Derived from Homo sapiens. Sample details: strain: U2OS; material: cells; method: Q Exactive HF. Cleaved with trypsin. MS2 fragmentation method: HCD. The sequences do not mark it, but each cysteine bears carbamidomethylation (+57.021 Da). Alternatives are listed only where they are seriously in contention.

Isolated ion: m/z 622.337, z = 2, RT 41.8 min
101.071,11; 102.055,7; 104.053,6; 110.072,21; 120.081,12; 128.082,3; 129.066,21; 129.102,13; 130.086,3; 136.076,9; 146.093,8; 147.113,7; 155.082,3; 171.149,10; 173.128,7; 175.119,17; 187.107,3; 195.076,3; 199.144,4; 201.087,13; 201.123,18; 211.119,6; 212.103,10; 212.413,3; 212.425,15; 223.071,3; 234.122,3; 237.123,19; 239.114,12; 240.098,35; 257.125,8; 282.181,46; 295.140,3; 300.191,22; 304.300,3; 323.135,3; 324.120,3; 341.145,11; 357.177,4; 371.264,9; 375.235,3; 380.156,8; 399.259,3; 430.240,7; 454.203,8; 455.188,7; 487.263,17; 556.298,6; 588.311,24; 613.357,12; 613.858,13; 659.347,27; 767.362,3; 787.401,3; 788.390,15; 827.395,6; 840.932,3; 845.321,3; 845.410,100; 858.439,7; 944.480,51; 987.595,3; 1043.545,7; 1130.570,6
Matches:
  LSVVGEATGGPTR	near certain, 99%
Modifications: none
Intensity explained: 57%
Protein match: Endothelial zinc finger protein induced by tumor necrosis factor alpha (ZNF71, Q9NQZ8)
Species: Homo sapiens
Precursor neutral mass: 1242.659 Da
Order not fixed by the main ion series: G10-T12
Peak annotations: 175.119 (y1 +R) | 430.240 (y4 +GPT) | 487.263 (y5 +G) | 588.311 (y6 +T) | 659.347 (y7 +A) | 788.390 (y8 +E) | 845.410 (y9 +G) | 944.480 (y10 +V) | 1043.545 (y11 +V) | 1130.570 (y12 +S) | 201.123 (b2 +LS) | 300.191 (b3 +V) | 399.259 (b4 +V) | 827.395 (y9-H2O) | 282.181 (b3-H2O) | 173.128 (a2) | 371.264 (a4) | 155.082 (int GP) | 171.149 (int VV-CO) | 187.107 (int SV) | 199.144 (int VV) | 201.087 (int EA) | 212.103 (int GGP) | 357.177 (int VGEA) | 102.055 (immonium E)